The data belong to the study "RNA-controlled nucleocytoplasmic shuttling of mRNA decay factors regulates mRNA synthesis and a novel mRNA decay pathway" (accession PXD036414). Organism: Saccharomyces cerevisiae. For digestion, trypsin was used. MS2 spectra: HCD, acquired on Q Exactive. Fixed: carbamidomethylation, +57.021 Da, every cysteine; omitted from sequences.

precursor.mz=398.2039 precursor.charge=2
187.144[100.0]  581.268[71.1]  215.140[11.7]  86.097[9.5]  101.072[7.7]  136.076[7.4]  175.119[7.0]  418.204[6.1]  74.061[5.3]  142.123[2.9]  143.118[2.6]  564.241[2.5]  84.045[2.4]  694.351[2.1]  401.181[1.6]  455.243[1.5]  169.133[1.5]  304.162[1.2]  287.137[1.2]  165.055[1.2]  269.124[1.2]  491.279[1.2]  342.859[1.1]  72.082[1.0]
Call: TLAYDGR
Conf.: likely
Could also be: TLYADGR, long shot
The peaks leave doubt about the order of one residue pair.
Observed mass: 794.393 Da
Ion assignments, assuming the first:
mz,ion
175.12,y1
581.27,y5
694.35,y6
215.14,b2
564.24,y5-NH3
74.06,a1
187.14,a2
86.10,imm(L/I)
136.08,imm(Y)